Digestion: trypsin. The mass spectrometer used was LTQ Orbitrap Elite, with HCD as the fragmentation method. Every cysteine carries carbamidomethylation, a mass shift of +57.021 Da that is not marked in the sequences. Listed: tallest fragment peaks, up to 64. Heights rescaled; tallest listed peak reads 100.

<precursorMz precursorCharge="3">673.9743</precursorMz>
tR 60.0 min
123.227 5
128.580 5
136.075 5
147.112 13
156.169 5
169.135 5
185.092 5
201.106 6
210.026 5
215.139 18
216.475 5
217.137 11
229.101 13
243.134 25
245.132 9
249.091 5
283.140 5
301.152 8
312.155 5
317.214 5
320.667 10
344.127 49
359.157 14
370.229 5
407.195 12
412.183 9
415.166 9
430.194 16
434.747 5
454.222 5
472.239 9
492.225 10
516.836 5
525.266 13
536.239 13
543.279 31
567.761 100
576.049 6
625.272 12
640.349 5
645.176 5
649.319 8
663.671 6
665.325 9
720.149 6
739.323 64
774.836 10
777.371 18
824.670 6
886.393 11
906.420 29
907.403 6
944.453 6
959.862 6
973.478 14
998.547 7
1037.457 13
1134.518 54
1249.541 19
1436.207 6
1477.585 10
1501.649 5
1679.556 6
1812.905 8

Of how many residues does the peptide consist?
Residue count: 18.

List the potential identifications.
IESAAAPMDPMEQLEMEK
Conf.: 0.99
Alternative assignments: n/a

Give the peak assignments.
567.761,y(9)^2
739.323,y(12)^2
1134.518,y(9)
344.127,int. PMD
543.279,b(6)
906.420,y(7)
243.134,b(2)
1249.541,y(10)
215.139,a(2)
777.371,y(6)
359.157,int. ESAA
147.112,y(1)
525.266,b(6)-H2O
229.101,int. PM
536.239,y(4)
1037.457,y(8)
407.195,y(3)
625.272,y(10)^2
886.393,b(9)
774.836,y(13)^2
472.239,b(5)
415.166,int. APMD
301.152,int. SAAA
649.319,y(5)
201.106,int. PM-CO
312.155,b(3)-H2O
454.222,b(5)-H2O

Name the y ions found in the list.
y1, y3, y4, y5, y6, y7, y8, y9, y10, y12 and y13.

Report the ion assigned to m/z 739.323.
The ion at m/z 739.323 is y(12)^2, corresponding to the last 12 residues (PMDPMEQLEMEK), charge 2+.